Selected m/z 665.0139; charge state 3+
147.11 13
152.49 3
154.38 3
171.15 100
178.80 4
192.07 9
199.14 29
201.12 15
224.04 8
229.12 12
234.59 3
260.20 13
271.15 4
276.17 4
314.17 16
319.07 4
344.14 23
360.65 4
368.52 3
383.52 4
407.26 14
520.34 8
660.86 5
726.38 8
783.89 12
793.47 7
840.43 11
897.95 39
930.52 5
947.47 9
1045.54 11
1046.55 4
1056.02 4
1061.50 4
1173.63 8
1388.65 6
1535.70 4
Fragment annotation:
y1	147.11
y2	260.20
y3	407.26
y4	520.34
y6	793.47
y7	930.52
y8	1045.54
y9	1173.63
y10^2	660.86
y11^2	726.38
y12^2	783.89
y13^2	840.43
y14^2	897.95
y15^2	947.47
b2	199.14
b3	314.17
a2	171.15
internal DL-CO	201.12
internal DL	229.12
internal FK	276.17
internal DLD	344.14
Top candidate: VVDLDMFKDHC[+71.0371]VLFLK, 0.99
Formula: C92H145N21O24S2
Monoisotopic mass: 1992.0213 Da
Error: -0.7 ppm
Bond coverage: 14 of 15
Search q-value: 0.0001
From protein: Prolyl endopeptidase-like (Prepl, Q8C167)
Protein positions: 347-362
Residues whose order the peaks leave open: C11-V12

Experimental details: The material is from Mus musculus. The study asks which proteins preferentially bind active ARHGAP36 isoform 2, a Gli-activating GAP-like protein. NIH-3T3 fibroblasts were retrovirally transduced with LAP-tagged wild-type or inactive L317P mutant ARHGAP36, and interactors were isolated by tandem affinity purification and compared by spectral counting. Digestion enzyme: trypsin.